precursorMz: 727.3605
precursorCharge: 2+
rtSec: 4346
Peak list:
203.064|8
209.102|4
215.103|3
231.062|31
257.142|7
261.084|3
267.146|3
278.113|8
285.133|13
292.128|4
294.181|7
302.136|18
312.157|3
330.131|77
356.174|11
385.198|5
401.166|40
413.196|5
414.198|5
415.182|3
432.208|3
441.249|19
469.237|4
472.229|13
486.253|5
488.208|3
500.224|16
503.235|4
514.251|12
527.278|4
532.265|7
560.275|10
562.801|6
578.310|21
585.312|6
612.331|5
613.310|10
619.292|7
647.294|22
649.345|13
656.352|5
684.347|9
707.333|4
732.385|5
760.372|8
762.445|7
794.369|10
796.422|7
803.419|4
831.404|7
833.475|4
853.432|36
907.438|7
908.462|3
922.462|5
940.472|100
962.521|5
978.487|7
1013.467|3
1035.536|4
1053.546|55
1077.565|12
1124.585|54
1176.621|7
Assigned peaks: 940.472 y8, 330.131 b3, 1053.546 y9, 1124.585 y10, 401.166 b4, 853.432 y7, 231.062 b2, 578.310 y4, 441.249 y3, 302.136 a3, 649.345 y5, 285.133 int HF, 514.251 b5, 356.174 int FAH, 203.064 a2, 294.181 y2, 796.422 y6, 257.142 int HF-CO, 562.801 y10++, 612.331 y11++, 413.196 int GFAH, 922.462 y8-H2O, 486.253 a5, 527.278 y9++, 1035.536 y9-H2O, 209.102 int AH, 292.128 int SGF, 1013.467 b10, 215.103 int DV
Leading candidate: DDVALSGFAHFFK
P(correct): 99%
Also possible: none in contention
Chemical formula: C69H96N16O19
Precursor mass error: +1.8 ppm
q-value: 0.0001
Measured neutral mass: 1452.706 Da
Residues the ladder does not order: F12-K13

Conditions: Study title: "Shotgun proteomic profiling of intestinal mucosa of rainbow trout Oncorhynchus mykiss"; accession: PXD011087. The sample was taken from Oncorhynchus mykiss. Proteins were subjected to digestion with trypsin. The data come from TripleTOF 5600.